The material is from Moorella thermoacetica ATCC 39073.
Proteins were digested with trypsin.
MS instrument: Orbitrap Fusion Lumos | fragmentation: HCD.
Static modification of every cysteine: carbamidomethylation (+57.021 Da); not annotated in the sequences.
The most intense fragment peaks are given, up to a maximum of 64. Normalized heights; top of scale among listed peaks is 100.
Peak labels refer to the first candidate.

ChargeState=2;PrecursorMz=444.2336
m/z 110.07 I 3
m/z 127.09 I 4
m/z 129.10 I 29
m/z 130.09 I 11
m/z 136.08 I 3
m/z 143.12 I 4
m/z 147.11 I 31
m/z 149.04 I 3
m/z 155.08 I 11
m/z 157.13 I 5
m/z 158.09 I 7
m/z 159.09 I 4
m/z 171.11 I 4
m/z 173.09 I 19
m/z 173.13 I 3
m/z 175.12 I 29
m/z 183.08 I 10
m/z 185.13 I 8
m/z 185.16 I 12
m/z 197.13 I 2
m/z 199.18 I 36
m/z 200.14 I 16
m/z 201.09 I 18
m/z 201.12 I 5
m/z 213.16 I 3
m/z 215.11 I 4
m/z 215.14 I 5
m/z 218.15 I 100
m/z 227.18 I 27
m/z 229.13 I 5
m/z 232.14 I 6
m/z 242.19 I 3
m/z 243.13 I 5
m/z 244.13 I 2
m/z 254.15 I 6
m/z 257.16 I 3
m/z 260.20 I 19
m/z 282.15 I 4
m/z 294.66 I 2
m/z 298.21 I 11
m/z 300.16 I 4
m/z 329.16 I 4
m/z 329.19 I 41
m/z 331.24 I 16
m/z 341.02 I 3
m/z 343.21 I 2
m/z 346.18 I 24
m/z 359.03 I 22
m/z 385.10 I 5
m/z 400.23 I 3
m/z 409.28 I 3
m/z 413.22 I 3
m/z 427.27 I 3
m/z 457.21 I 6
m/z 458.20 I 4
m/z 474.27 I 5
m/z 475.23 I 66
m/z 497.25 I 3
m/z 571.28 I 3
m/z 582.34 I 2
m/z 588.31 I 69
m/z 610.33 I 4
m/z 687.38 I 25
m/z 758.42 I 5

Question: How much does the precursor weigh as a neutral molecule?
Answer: Evaluating 2 × (m/z − 1.00728) gives 886.453 Da.

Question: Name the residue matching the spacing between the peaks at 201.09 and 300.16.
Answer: Delta = 99.07; match: valine (V) (residue mass 99.07).

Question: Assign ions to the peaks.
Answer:
m/z 175.12: y1 +R
m/z 232.14: y2 +G
m/z 346.18: y3 +N
m/z 475.23: y4 +E
m/z 588.31: y5 +I
m/z 294.66: y5^2
m/z 687.38: y6 +V
m/z 758.42: y7 +A
m/z 201.09: b2 +EA
m/z 300.16: b3 +V
m/z 158.09: y1-17
m/z 215.11: y2-17
m/z 329.16: y3-17
m/z 457.21: y4-18
m/z 458.20: y4-17
m/z 571.28: y5-17
m/z 183.08: b2-18
m/z 282.15: b3-18
m/z 173.09: a2

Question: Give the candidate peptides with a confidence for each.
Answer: EAVIENGR
Reliability: 99%

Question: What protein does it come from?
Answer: Glutamate synthase (NADPH) GltB2 subunit (Moth_1179, Q2RJ96), residues 161 to 168 (not unique: other genes encoding it, 3).

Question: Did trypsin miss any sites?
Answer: Zero.